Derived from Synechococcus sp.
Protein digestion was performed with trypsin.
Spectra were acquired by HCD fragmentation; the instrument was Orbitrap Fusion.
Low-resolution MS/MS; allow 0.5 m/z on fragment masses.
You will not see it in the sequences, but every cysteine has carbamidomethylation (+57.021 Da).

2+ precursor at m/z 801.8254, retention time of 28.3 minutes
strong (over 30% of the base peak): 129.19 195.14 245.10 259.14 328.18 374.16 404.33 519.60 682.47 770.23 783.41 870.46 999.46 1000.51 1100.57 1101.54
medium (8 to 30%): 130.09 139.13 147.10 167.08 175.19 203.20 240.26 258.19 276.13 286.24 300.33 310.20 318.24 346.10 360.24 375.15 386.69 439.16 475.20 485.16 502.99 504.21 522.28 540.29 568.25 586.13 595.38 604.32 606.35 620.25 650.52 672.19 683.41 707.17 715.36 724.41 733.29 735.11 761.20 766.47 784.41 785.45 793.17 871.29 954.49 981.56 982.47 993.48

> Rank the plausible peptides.
1. (pyro)-QM(ox)DETESTYDKEK (prob. 99%)

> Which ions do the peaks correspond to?
y7: 870.46
y9: 1100.57
b2: 259.14
y3: 404.33
b3: 374.16
y6: 783.41
y5: 682.47
y9+i: 1101.54
y1-H2O: 129.19
y8: 999.46
y6+i: 784.41
y2: 276.13
a3: 346.10
b5: 604.32
y7+i: 871.29
b3+i: 375.15
precursor-H2O^2: 793.17
y1: 147.10
b6-H2O: 715.36
y2-H2O: 258.19
b6: 733.29
a4: 475.20
b4-H2O: 485.16
y5+i: 683.41

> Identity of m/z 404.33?
m/z 404.33 = y3; the last 3 residues (KEK), charge 1+.

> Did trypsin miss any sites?
Yes, 1; the enzyme did not cut after K11.

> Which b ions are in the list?
b2, b3, b5 and b6.